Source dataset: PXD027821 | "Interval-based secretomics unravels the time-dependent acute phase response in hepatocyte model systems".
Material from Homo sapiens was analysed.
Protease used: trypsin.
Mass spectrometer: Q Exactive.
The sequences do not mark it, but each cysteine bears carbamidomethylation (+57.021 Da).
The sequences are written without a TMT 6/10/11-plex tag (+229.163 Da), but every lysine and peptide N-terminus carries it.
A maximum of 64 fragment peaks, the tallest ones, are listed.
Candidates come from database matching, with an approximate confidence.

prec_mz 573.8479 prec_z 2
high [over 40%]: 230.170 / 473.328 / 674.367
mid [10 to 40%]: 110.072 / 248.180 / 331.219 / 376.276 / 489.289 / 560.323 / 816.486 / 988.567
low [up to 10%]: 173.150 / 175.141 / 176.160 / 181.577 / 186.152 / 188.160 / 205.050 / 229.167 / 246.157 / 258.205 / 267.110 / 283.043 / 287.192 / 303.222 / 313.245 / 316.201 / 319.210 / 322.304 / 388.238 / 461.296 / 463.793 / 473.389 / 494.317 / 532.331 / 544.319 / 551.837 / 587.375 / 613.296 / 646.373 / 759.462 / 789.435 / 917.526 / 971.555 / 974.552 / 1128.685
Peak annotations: 376.28 -> y1, 473.33 -> y2, 587.38 -> y3, 759.46 -> y5, 816.49 -> y6, 331.22 -> b1, 388.24 -> b2, 489.29 -> b3, 560.32 -> b4, 674.37 -> b5, 303.22 -> a1, 461.30 -> a3, 532.33 -> a4, 646.37 -> a5, 230.17 -> cleaved tag
Shortlist: {"TGTANPK": 0.99}
Calculated mass: 1145.6810 Da | Precursor mass error: +0.2 ppm | Explained intensity: 67% | Backbone bonds with an ion: 6 of 6 | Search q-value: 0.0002 | Source protein: Dipeptidyl peptidase 8 (DPP8, Q6V1X1) | Protein's organism: Homo sapiens | Precursor neutral mass: 1145.681 Da | Order not fixed by the main ion series: none